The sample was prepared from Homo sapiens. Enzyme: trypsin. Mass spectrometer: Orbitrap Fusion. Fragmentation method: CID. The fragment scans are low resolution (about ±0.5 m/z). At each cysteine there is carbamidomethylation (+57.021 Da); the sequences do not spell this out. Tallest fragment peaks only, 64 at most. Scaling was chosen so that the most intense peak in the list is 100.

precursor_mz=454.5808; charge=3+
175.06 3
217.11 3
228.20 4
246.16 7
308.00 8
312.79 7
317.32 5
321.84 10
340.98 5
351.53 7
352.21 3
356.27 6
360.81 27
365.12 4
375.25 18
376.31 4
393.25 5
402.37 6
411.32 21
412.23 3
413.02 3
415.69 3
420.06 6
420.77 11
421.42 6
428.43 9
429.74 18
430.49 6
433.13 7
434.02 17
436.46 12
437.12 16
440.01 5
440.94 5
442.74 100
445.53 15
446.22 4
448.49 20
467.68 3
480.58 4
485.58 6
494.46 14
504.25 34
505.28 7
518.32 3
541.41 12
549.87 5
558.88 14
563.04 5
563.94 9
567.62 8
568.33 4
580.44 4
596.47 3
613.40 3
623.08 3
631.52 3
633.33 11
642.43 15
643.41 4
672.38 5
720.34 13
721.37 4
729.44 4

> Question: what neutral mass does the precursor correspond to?
(m/z − 1.00728) × 3 = 1360.721 Da.

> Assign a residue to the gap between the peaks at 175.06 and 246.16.
Subtraction gives 71.10, which matches the residue mass of alanine (A) (71.04).

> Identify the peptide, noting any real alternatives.
VKVTLTSEEEAR
Confidence: 0.99

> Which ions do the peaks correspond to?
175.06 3 y1
217.11 3 ?
228.20 4 ?
246.16 7 y2
308.00 8 ?
312.79 7 ?
317.32 5 ?
321.84 10 b6^2
340.98 5 ?
351.53 7 ?
352.21 3 ?
356.27 6 ?
360.81 27 y6^2
365.12 4 ?
375.25 18 y3
376.31 4 y3 iso1
393.25 5 ?
402.37 6 ?
411.32 21 y7^2 or b4-NH3
412.23 3 ?
413.02 3 ?
415.69 3 ?
420.06 6 ?
420.77 11 b8-H2O^2
421.42 6 ?
428.43 9 b4
429.74 18 b8^2
430.49 6 ?
433.13 7 ?
434.02 17 ?
436.46 12 ?
437.12 16 ?
440.01 5 ?
440.94 5 ?
442.74 100 ?
445.53 15 ?
446.22 4 ?
448.49 20 ?
467.68 3 ?
480.58 4 ?
485.58 6 ?
494.46 14 b9^2
504.25 34 y4
505.28 7 y4 iso1
518.32 3 y9^2
541.41 12 b5
549.87 5 ?
558.88 14 b10^2 or y10-H2O^2
563.04 5 ?
563.94 9 ?
567.62 8 ?
568.33 4 ?
580.44 4 ?
596.47 3 ?
613.40 3 ?
623.08 3 ?
631.52 3 ?
633.33 11 y5
642.43 15 b6
643.41 4 b6 iso1
672.38 5 ?
720.34 13 y6
721.37 4 y6 iso1
729.44 4 b7

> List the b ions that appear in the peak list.
b4, b5, b6, b7, b8 and b9.

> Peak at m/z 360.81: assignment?
Assignment for m/z 360.81: y6^2, i.e. the last 6 residues (SEEEAR), charge 2+.

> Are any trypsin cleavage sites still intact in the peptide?
Missed sites: 1, after K2.